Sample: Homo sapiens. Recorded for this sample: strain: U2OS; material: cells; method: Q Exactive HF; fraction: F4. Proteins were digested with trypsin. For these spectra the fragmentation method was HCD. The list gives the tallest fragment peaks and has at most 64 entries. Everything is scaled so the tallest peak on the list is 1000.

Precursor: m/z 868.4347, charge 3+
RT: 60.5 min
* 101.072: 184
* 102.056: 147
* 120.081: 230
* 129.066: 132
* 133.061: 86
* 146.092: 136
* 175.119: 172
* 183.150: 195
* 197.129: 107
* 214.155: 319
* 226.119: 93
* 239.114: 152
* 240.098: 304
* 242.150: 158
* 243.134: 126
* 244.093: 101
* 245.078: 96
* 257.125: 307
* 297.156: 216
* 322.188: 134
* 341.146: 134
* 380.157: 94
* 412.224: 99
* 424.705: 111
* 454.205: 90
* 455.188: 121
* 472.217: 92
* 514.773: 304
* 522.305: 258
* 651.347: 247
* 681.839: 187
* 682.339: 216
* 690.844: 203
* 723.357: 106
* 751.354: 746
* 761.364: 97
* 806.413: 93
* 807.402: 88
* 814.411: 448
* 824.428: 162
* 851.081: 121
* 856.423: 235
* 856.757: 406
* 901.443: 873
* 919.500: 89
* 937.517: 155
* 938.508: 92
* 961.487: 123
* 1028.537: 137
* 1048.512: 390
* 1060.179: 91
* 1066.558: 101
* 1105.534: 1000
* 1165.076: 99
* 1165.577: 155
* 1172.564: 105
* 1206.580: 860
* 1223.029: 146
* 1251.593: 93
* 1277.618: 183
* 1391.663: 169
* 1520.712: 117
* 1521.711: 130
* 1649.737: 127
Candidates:
1) (carb)-YHKQIKIEENATGFSYESLFR (confidence 99%)
PTMs: carbamylation on the N-terminus
Theoretical neutral mass: 2602.2816 Da
Share of listed intensity explained: 49%
Measured neutral mass: 2602.282 Da
Stretches of unproven order: Y1-I7, S18-L19
Annotation:
* 101.072: 184 immonium Q
* 102.056: 147 immonium E
* 120.081: 230 immonium F
* 129.066: 132 ?
* 133.061: 86 ?
* 146.092: 136 ?
* 175.119: 172 y1
* 183.150: 195 ?
* 197.129: 107 ?
* 214.155: 319 internal QI-CO
* 226.119: 93 ?
* 239.114: 152 ?
* 240.098: 304 ?
* 242.150: 158 internal QI
* 243.134: 126 internal IE
* 244.093: 101 internal EN
* 245.078: 96 ?
* 257.125: 307 ?
* 297.156: 216 ?
* 322.188: 134 y2
* 341.146: 134 ?
* 380.157: 94 ?
* 412.224: 99 ?
* 424.705: 111 ?
* 454.205: 90 ?
* 455.188: 121 ?
* 472.217: 92 ?
* 514.773: 304 ?
* 522.305: 258 y4
* 651.347: 247 y5
* 681.839: 187 ?
* 682.339: 216 ?
* 690.844: 203 b11-NH3++
* 723.357: 106 ?
* 751.354: 746 ?
* 761.364: 97 ?
* 806.413: 93 ?
* 807.402: 88 ?
* 814.411: 448 y6
* 824.428: 162 ?
* 851.081: 121 ?
* 856.423: 235 ?
* 856.757: 406 ?
* 901.443: 873 y7
* 919.500: 89 ?
* 937.517: 155 ?
* 938.508: 92 ?
* 961.487: 123 ?
* 1028.537: 137 ?
* 1048.512: 390 y8
* 1060.179: 91 ?
* 1066.558: 101 ?
* 1105.534: 1000 y9
* 1165.076: 99 ?
* 1165.577: 155 ?
* 1172.564: 105 ?
* 1206.580: 860 y10
* 1223.029: 146 ?
* 1251.593: 93 ?
* 1277.618: 183 y11
* 1391.663: 169 y12
* 1520.712: 117 y13
* 1521.711: 130 y13 13C
* 1649.737: 127 y14